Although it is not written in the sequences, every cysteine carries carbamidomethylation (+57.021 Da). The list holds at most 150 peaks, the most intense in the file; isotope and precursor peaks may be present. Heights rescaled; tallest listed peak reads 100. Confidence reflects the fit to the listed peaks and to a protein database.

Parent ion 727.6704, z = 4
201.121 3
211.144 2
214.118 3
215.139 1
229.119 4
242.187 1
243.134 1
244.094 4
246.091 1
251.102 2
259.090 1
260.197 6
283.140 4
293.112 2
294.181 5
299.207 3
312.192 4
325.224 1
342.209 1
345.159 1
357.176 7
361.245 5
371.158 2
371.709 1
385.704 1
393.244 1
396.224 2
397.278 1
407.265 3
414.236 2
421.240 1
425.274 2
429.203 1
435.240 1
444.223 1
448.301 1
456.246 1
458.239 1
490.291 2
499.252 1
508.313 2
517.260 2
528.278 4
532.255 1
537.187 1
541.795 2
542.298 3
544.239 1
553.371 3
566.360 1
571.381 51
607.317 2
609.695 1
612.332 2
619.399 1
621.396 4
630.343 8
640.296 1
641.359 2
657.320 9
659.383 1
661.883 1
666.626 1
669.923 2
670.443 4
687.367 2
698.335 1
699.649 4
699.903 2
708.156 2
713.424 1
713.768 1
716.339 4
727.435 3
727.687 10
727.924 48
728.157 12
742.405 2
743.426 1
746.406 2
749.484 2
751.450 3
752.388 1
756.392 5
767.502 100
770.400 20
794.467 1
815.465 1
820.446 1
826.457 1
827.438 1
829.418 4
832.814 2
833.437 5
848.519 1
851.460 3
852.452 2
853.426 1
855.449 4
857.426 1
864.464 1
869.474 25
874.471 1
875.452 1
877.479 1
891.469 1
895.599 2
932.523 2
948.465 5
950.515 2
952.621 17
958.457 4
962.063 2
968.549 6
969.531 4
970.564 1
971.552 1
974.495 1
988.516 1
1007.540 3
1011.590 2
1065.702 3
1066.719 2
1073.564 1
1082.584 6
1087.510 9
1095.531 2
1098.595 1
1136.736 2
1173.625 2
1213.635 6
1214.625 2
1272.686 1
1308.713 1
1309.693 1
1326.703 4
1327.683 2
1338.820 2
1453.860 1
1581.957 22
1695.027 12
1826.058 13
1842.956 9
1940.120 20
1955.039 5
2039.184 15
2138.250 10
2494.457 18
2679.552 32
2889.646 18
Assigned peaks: 260.197 y_2 +LK, 361.245 y_3 +T, 571.381 y_5 +PL, 670.443 y_6 +V, 767.502 y_7 +P, 895.599 y_8 +K, 448.301 y_8^2, 299.207 y_8^3, 952.621 y_9 +G, 1065.702 y_10 +L, 1136.736 y_11 +A, 619.399 y_12^2 +T, 1338.820 y_13 +T, 669.923 y_13^2, 1453.860 y_14 +D, 1581.957 y_15 +K, 1695.027 y_16 +I, 1826.058 y_17 +M, 1940.120 y_18 +N, 970.564 y_18^2, 2039.184 y_19 +V, 2138.250 y_20 +V, 713.424 y_20^3, 2494.457 y_23 +NEI, 2679.552 y_25 +GK, 229.119 b_2 +LD, 414.236 b_4 +GK, 528.278 b_5 +N, 657.320 b_6 +E, 770.400 b_7 +I, 385.704 b_7^2, 869.474 b_8 +V, 435.240 b_8^2, 968.549 b_9 +V, 1082.584 b_10 +N, 541.795 b_10^2, 1213.635 b_11 +M, 607.317 b_11^2, 1326.703 b_12 +I, 1842.956 b_17, 242.187 y_2-18, 553.371 y_5-18, 749.484 y_7-18, 962.063 y_18-17^2, 1011.590 y_19-17^2, 396.224 b_4-18, 640.296 b_6-17, 752.388 b_7-18, 851.460 b_8-18, 852.452 b_8-17, 1308.713 b_12-18, 1309.693 b_12-17, 827.438 b_15-17^2, 969.531 b_18-18^2, 201.121 a_2, 742.405 a_7, 211.144 PL internal, 214.118 VN internal, 215.139 LT internal, 243.134 EI internal, 244.094 NE internal, 246.091 NM internal, 294.181 PVP internal, 312.192 PLT internal, 325.224 KPV internal, 345.159 VNM internal, 357.176 NEI internal, 407.265 PVPL internal, 425.274 PLTL internal, 456.246 NEIV internal, 508.313 PVPLT internal, 621.396 PVPLTL internal
Top candidate: LDGKNEIVVNMIKDTTALGKPVPLTLK
Assignment confidence: 99%
Modified residues: none
Formula: C130H227N33O39S
Theoretical neutral mass: 2906.6515 Da
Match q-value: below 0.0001
From protein: Fatty acid synthase subunit beta (SMACR_00840, A0A8S8ZKQ6)
Taxon: Sordaria macrospora
Stretches of unproven order: L1-D2, G3-K4, P23-L24, L26-K27

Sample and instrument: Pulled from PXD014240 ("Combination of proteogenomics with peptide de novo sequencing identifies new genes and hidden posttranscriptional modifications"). Sample: Sordaria macrospora. The sample: strain: R19027 (wild type); genotype: wild type; genome: PRJNA391581; material: mycelium; time: 7 days; medium: BMM liquid medium; method: trypsin digestion, pH 8. Digestion of the proteins employed trypsin.